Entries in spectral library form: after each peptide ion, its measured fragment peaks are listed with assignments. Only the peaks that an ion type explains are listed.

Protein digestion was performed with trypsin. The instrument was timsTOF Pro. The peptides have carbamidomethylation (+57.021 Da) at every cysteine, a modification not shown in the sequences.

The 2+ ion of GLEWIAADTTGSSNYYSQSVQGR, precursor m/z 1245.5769
360.198 -> 21 (y3)
459.271 -> 18 (y4)
486.234 -> 11 (b4)
599.320 -> 33 (b5)
670.366 -> 10 (b6)
741.395 -> 44 (b7)
761.394 -> 82 (y7)
856.420 -> 13 (b8)
924.454 -> 28 (y8)
957.469 -> 12 (b9)
1040.505 -> 21 (b10-H2O)
1201.552 -> 14 (y10)
2490.146 -> 1000 (prec)
Estimated probability: 99%

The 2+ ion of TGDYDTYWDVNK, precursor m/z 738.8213
251.104 -> 121 (int(DY-CO))
261.158 -> 115 (y2)
274.105 -> 387 (b3)
279.099 -> 82 (int(DY))
302.114 -> 51 (int(WD))
360.223 -> 185 (y3)
362.133 -> 97 (int(YDT-H2O))
380.146 -> 74 (int(YDT))
394.125 -> 95 (int(DYD))
409.171 -> 186 (a4)
437.166 -> 95 (b4)
451.145 -> 80 (int(GDYD))
465.177 -> 139 (int(YWD))
475.252 -> 522 (y4)
495.172 -> 76 (int(DYDT))
515.224 -> 45 (int(WDVN))
534.182 -> 144 (b5-H2O)
552.194 -> 333 (b5)
564.244 -> 41 (int(YWDV))
566.224 -> 181 (int(DTYW))
593.267 -> 59 (y9-H2O 2+)
635.230 -> 210 (b6-H2O)
653.241 -> 183 (b6)
661.330 -> 860 (y5)
788.311 -> 102 (a7)
798.292 -> 188 (b7-H2O)
816.305 -> 102 (b7)
824.393 -> 811 (y6)
925.440 -> 828 (y7)
1022.454 -> 156 (y8-H2O)
1040.467 -> 1000 (y8)
1099.402 -> 44 (b9-H2O)
1117.406 -> 58 (b9)
1185.510 -> 65 (y9-H2O)
1203.529 -> 464 (y9)
1300.543 -> 88 (y10-H2O)
1318.555 -> 221 (y10)
1375.580 -> 149 (y11)
1476.629 -> 89 (prec)
Estimated probability: 99%

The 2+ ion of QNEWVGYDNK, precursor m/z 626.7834
226.085 -> 59 (b2-NH3)
230.076 -> 72 (int(DN))
261.161 -> 119 (y2)
354.137 -> 275 (b3-H2O)
355.128 -> 164 (b3-NH3)
376.184 -> 272 (y3)
522.215 -> 71 (y4-NH3)
579.237 -> 127 (y5-NH3)
596.265 -> 908 (y5)
617.778 -> 203 (prec-H2O 2+)
678.304 -> 84 (y6-NH3)
695.334 -> 1000 (y6)
696.299 -> 83 (b6-H2O)
859.371 -> 62 (b7-H2O)
863.391 -> 74 (y7-H2O)
864.391 -> 89 (y7-NH3)
881.419 -> 515 (y7)
993.441 -> 117 (y8-NH3)
1010.455 -> 292 (y8)
1124.513 -> 86 (y9)
Estimated probability: 99%

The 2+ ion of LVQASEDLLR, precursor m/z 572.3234
271.176 -> 114 (y2-NH3)
357.691 -> 75 (y6-H2O 2+)
403.143 -> 65 (int(ASED))
516.313 -> 192 (y4)
627.340 -> 88 (y5-H2O)
645.351 -> 163 (y5)
732.387 -> 755 (y6)
803.424 -> 1000 (y7)
856.434 -> 248 (b8)
913.467 -> 593 (y8-H2O)
931.484 -> 616 (y8)
1030.549 -> 74 (y9)
Estimated probability: 99%

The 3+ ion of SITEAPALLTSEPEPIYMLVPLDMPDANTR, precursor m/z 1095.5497
431.213 -> 26 (b4)
484.241 -> 43 (b5-H2O)
502.249 -> 141 (b5)
618.334 -> 29 (int(PIYML))
670.335 -> 25 (b7)
671.348 -> 24 (y12 2+)
673.324 -> 155 (y6)
731.343 -> 24 (int(PEPIYM))
765.413 -> 36 (b8-H2O)
783.426 -> 137 (b8)
804.368 -> 145 (y7)
878.499 -> 40 (b9-H2O)
896.507 -> 231 (b9)
919.388 -> 90 (y8)
997.555 -> 49 (b10)
1032.478 -> 34 (y9)
1129.528 -> 1000 (y10)
1195.622 -> 62 (b12-H2O)
1213.632 -> 75 (b12)
1228.596 -> 145 (y11)
1341.684 -> 47 (y12)
1392.207 -> 43 (y25 2+)
1439.731 -> 27 (b14)
1472.711 -> 24 (y13)
1649.863 -> 45 (b16)
1794.919 -> 22 (b17-H2O)
1812.926 -> 214 (b17)
1943.965 -> 210 (b18)
2039.025 -> 55 (b19-H2O)
2057.041 -> 285 (b19)
2072.016 -> 99 (y18)
2156.111 -> 237 (b20)
2389.134 -> 91 (y21)
2502.196 -> 23 (y22)
2783.403 -> 78 (y25)
Estimated probability: 99%

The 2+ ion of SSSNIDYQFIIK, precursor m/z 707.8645
292.127 -> 57 (int(YQ))
358.138 -> 92 (b4-H2O)
373.282 -> 101 (y3)
376.150 -> 96 (b4)
439.195 -> 69 (int(YQF))
489.227 -> 177 (b5)
520.346 -> 115 (y4)
554.226 -> 157 (int(DYQF))
587.236 -> 65 (b6-NH3)
612.322 -> 79 (y10-NH3 2+)
648.403 -> 62 (y5)
698.869 -> 83 (prec-H2O 2+)
699.351 -> 62 (prec-NH3 2+)
811.469 -> 651 (y6)
926.498 -> 1000 (y7)
1039.578 -> 343 (y8)
1136.596 -> 77 (y9-NH3)
Estimated probability: 99%